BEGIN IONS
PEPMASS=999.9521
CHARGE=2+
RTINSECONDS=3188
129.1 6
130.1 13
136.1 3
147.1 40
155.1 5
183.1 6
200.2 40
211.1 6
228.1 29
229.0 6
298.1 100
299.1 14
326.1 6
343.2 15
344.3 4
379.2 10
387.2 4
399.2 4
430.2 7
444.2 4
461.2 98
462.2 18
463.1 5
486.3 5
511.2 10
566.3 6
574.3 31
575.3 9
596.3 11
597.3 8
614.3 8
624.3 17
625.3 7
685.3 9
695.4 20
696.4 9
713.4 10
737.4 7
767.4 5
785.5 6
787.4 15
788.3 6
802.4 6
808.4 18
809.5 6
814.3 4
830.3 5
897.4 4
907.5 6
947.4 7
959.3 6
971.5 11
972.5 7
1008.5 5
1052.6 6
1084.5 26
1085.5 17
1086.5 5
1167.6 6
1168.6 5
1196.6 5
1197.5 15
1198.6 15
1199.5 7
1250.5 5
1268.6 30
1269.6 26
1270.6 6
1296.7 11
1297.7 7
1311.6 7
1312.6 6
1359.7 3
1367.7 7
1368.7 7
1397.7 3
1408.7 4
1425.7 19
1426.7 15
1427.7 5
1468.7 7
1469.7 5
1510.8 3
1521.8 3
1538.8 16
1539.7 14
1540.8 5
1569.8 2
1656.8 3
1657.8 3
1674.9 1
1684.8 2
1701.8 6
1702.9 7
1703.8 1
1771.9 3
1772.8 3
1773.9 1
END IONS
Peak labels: {"y1": 147.1, "y2": 298.1, "y3": 461.2, "y4": 574.3, "y7": 947.4, "y8": 1084.5, "y9": 1197.5, "y10": 1268.6, "y11": 1367.7, "y12": 1468.7, "y13": 1569.8, "y14": 1656.8, "y15": 1771.9, "b2": 228.1, "b3": 343.2, "b4": 430.2, "b8": 802.4, "b10": 1052.6, "b11": 1167.6, "b12": 1296.7, "b13": 1425.7, "b14": 1538.8, "b15": 1701.8, "y1-H2O": 129.1, "y1-NH3": 130.1, "y3-NH3": 444.2, "y5-H2O": 685.3, "y6-H2O": 814.3, "y10-H2O": 1250.5, "b2-NH3": 211.1, "b3-NH3": 326.1, "b6-H2O": 614.3, "b7-H2O": 713.4, "b9-H2O": 897.4, "b13-NH3": 1408.7, "b14-NH3": 1521.8, "b15-NH3": 1684.8, "a2": 200.2, "a13": 1397.7, "a14": 1510.8, "immonium Y": 136.1, "y3 13C": 462.2, "y4 13C": 575.3, "y8 13C": 1085.5, "b11 13C": 1168.6, "y10 13C": 1269.6, "b12 13C": 1297.7, "y11 13C": 1368.7, "b13 13C": 1426.7, "y12 13C": 1469.7, "b14 13C": 1539.7, "y14 13C": 1657.8, "b15 13C": 1702.9, "y15 13C": 1772.8}
Likeliest peptide: NLDSTTVAIHDEEIYC[Trioxidation]K (prob. 90%)
Modified residues: trioxidation on C16
Formula: C83H131N21O34S
Error: +0.4 ppm
Intensity explained: 70%
Backbone bonds with an ion: 15 of 16
From protein: Cysteine and glycine-rich protein 2 (CSRP2, Q16527)
Location: 43-59
Protein's organism: Homo sapiens
Precursor neutral mass: 1997.890 Da

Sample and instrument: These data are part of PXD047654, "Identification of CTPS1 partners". Sampled organism(s): Homo sapiens. The peptides come from proteins digested with trypsin. Spectra were recorded on Orbitrap Fusion using HCD fragmentation. Expect fragment mass errors of up to 0.5 m/z.